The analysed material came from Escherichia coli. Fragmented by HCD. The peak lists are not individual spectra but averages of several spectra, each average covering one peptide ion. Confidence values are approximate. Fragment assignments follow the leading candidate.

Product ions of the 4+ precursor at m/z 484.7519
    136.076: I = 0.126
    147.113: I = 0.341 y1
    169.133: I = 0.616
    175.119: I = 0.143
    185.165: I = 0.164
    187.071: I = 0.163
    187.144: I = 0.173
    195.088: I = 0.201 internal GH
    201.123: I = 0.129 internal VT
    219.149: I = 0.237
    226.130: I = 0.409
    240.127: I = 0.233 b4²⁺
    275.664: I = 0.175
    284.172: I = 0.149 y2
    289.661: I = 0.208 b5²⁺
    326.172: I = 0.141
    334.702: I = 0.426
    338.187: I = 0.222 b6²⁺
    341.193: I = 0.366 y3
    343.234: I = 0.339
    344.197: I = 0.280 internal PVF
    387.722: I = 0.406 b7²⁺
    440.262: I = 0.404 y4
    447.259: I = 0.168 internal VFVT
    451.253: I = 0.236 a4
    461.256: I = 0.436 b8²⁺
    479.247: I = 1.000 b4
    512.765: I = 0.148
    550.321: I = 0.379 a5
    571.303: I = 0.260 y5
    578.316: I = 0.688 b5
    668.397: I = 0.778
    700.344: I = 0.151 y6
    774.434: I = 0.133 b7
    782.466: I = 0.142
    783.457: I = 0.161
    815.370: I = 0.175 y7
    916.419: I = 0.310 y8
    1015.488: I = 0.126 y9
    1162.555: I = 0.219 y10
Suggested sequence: GRQHVPVFVTDEMVGHK
Confidence: confident
Also possible: none in contention
Formula: C85H134N26O24S | Monoisotopic mass: 1934.9785 Da | Explained intensity: 62% | Protein: Small ribosomal subunit protein uS19 (rpsS, P0A7U3) | Taxon: Escherichia coli